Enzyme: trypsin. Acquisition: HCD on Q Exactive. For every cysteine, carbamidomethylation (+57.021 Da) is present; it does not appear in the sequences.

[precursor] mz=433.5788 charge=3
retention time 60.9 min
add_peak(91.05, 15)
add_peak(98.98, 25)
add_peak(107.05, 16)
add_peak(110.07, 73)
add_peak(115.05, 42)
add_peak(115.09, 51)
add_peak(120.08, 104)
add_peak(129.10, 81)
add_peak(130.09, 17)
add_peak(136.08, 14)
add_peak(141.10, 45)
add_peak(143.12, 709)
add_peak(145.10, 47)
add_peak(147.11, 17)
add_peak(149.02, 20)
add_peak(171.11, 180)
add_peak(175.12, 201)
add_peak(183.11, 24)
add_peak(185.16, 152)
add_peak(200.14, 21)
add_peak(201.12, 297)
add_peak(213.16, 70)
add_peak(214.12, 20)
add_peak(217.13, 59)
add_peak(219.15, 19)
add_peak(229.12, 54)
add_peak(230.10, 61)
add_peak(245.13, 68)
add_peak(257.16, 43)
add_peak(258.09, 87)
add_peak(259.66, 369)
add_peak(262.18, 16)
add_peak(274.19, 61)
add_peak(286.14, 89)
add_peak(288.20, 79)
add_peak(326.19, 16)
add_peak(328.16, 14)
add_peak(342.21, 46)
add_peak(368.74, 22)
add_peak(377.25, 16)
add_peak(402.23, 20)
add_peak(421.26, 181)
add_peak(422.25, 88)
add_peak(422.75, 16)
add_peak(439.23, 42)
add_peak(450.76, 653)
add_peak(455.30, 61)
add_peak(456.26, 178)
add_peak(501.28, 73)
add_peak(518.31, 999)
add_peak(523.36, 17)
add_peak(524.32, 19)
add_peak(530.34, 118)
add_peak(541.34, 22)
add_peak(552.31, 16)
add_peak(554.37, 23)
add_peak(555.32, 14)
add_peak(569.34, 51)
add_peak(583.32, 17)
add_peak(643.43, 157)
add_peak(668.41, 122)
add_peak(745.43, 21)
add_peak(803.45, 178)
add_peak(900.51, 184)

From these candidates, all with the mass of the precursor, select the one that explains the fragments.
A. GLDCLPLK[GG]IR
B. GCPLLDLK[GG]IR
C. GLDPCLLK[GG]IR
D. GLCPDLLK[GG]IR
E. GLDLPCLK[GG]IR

It's E: GLDLPCLK[GG]IR. Matches (b and y ions) = 6 for A, 5 for B, 6 for C, 5 for D and 10 for E.

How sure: 99%
What each peak is:
- a2, 143.12
- b2, 171.11
- y1, 175.12
- y3-NH3++, 257.16
- b3, 286.14
- y2, 288.20
- y5++, 402.23
- y6++, 450.76
- y3, 530.34
- y4, 643.43
- y5, 803.45
- y6, 900.51